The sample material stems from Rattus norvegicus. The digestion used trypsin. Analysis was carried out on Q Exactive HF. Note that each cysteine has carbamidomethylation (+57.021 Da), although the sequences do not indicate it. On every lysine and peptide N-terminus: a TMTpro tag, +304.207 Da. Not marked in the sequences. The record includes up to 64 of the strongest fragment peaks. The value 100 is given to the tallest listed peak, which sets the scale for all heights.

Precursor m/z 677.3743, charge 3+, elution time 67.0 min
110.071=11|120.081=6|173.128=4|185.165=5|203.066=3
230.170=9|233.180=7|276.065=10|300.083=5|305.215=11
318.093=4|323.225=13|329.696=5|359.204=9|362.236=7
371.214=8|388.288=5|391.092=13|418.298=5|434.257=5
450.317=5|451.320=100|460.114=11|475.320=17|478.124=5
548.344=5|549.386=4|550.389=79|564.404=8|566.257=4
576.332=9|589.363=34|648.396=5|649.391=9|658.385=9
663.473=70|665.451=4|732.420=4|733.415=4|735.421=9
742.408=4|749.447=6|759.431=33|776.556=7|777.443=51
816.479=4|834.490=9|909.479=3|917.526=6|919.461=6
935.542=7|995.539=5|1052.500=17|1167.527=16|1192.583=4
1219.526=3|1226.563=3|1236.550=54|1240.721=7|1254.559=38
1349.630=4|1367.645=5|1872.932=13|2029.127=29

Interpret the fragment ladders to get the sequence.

With m/z 677.3743 and charge 3+, the precursor has a neutral mass of 2029.101 Da.

y series, reading in from the C-terminus, initial value water plus a proton (19.018):
y1 451.320: +432.302 = K(+304.21)
y2 550.389: +99.069 = V
y3 663.473: +113.084 = L/I
y4 776.556: +113.083 = L/I
Mass difference, last y ion to MH+: 1253.55 = an unassigned stretch

b series read N-terminus first; origin at a proton (1.007):
b1 362.236: +361.229 = G with the terminal +304.21
b2 475.320: +113.084 = L/I
b3 589.363: +114.043 = N
b5 777.443: +188.080 = a gap that fits G + M, or S + T (order open)
b7 1052.500: +275.057 = a gap that fits C(+57.02) + D (order open)
b8 1167.527: +115.027 = D
b9 1254.559: +87.032 = S
b10 1367.645: +113.086 = L/I
From the end of the b ladder to the whole peptide (MH+, less water): 644.45 = an unassigned stretch

Reading, N- to C-terminus: GLN[gap 188.080][gap 275.057]DSLLVK (unresolved stretches are given as masses). L is written for L/I.

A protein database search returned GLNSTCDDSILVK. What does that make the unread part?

ST weighs 188.080, for the gap of 188.080.
C[Carbamidomethyl]D weighs 275.058, for the gap of 275.057.
Peptide mass: 2029.101 Da (calculated).

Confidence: 0.99
Fragment matches: 203.066 DS internal, 276.065 CD internal, 300.083 DDS-H2O internal, 305.215 intact tag, 318.093 DDS internal, 362.236 b1, 391.092 CDD internal, 451.320 y1, 475.320 b2, 478.124 CDDS internal, 550.389 y2, 589.363 b3, 658.385 b4-H2O, 663.473 y3, 749.447 a5, 759.431 b5-H2O, 776.556 y4, 777.443 b5, 919.461 b6-H2O, 1052.500 b7, 1167.527 b8, 1226.563 a9, 1236.550 b9-H2O, 1254.559 b9, 1349.630 b10-H2O, 1367.645 b10